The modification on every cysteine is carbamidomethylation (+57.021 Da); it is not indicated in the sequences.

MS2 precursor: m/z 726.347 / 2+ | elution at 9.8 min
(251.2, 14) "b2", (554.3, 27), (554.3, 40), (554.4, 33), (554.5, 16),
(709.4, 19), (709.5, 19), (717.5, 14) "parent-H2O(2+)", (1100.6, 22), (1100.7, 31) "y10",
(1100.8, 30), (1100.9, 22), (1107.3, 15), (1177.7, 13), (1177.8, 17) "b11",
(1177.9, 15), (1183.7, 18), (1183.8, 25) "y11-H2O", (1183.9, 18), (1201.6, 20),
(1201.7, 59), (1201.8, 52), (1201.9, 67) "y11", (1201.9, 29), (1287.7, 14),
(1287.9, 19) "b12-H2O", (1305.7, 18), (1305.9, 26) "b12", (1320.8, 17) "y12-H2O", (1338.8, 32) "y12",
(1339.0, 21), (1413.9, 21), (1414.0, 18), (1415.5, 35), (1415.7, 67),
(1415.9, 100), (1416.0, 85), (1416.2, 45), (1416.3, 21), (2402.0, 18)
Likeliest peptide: IHTSGHASQEEQK - 0.90
Mods: none
Chemical formula: C59H94N20O23
Calculated monoisotopic mass: 1450.6801 Da
Intensity explained: 22%
Bonds covered: 5 of 12
From protein: Ribonuclease J (rnjA, A0AAE2EID4)
Location: 416-428
Residues whose order the peaks leave open: S4-E11

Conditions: Species in the dataset: Mycoplasmoides genitalium G37 and Mycoplasma mycoides subsp. capri str. GM12. Recorded for this sample: strain: JCVI-Syn3A; material: membrane-enriched cell fraction; genotype: synthetic minimal genome; medium: SP4 medium with 3 mg/mL maltose; time: stationary phase; extract: trypsin/Lys-C digest, C18 cleanup. The proteins underwent trypsin digestion. The experiment used LTQ Orbitrap Velos Pro as its mass spectrometer. Fragment tolerance: 0.5 m/z.